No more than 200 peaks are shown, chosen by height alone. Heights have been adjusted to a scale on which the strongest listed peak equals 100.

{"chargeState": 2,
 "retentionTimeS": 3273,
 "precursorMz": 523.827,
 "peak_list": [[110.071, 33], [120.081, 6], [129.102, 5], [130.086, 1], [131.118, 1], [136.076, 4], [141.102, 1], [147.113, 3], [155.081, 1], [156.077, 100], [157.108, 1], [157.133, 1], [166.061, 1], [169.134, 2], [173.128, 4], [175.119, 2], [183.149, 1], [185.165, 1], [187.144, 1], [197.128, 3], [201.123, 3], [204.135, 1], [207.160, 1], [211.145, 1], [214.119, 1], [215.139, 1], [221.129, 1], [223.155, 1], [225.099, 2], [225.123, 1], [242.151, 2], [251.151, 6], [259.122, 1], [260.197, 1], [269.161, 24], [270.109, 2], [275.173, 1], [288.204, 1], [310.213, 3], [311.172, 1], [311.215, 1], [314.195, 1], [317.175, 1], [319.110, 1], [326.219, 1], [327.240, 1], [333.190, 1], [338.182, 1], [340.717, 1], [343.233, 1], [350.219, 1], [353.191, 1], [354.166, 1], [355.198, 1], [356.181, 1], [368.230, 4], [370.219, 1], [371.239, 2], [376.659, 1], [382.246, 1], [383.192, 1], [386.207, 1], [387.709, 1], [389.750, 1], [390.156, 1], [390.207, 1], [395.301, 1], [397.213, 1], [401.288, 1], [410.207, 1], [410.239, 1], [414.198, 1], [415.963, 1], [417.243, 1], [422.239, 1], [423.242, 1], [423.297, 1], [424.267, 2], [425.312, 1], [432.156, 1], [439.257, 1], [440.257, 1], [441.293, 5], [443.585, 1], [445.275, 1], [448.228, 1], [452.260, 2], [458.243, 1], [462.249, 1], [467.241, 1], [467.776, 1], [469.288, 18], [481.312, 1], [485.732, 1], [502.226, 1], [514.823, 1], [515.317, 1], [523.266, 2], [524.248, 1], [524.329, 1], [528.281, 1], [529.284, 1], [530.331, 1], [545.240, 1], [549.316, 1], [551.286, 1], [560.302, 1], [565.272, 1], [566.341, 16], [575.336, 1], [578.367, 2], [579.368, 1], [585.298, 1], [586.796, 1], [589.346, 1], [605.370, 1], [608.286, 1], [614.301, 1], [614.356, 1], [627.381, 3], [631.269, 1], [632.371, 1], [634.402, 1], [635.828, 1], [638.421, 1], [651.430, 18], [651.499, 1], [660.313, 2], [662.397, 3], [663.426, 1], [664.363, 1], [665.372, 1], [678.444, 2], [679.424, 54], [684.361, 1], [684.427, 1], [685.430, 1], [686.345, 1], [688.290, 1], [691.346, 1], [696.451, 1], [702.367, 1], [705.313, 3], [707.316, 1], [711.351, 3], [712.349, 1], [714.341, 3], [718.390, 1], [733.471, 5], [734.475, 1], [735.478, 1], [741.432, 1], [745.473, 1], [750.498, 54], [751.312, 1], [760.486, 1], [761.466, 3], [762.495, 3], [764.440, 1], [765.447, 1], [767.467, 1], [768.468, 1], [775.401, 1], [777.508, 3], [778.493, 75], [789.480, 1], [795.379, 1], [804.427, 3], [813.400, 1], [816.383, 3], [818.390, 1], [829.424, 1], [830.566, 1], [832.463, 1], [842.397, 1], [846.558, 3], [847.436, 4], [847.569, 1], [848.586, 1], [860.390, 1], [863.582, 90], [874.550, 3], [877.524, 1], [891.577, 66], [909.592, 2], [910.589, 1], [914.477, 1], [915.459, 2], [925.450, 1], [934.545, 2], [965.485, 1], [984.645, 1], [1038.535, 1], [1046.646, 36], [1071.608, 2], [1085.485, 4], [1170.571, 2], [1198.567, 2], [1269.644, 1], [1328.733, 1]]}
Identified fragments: 156.077 (y1 +H), 269.161 (y2 +L), 368.230 (y3 +V), 481.312 (y4 +I), 578.367 (y5 +P), 370.219 (b3 +RVN), 469.288 (b4 +V), 566.341 (b5 +P), 679.424 (b6 +I), 778.493 (b7 +V), 389.750 (b7(2+)), 891.577 (b8 +L), 251.151 (y2-H2O), 350.219 (y3-H2O), 353.191 (b3-NH3), 452.260 (b4-NH3), 549.316 (b5-NH3), 662.397 (b6-NH3), 760.486 (b7-H2O), 761.466 (b7-NH3), 874.550 (b8-NH3), 441.293 (a4), 651.430 (a6), 750.498 (a7), 863.582 (a8), 514.823 (p-H2O(2+)), 515.317 (p-NH3(2+)), 1046.646 (p), 169.134 (int(VP-CO)), 183.149 (int(PI-CO)), 197.128 (int(VP)), 211.145 (int(PI)), 214.119 (int(VN)), 310.213 (int(VPI)), 311.172 (int(NVP)), 410.239 (int(VNVP)), 423.297 (int(PIVL)), 110.071 (imm H), 311.215 (int(VPI) isotope), 579.368 (y5 isotope)
Potential peptides:
#1 RVNVPIVLH	99%
Modifications: none | Explained intensity: 78% | Termini: one end was not made by the enzyme

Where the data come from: The protease here was trypsin. MS instrument: Orbitrap Exploris 480.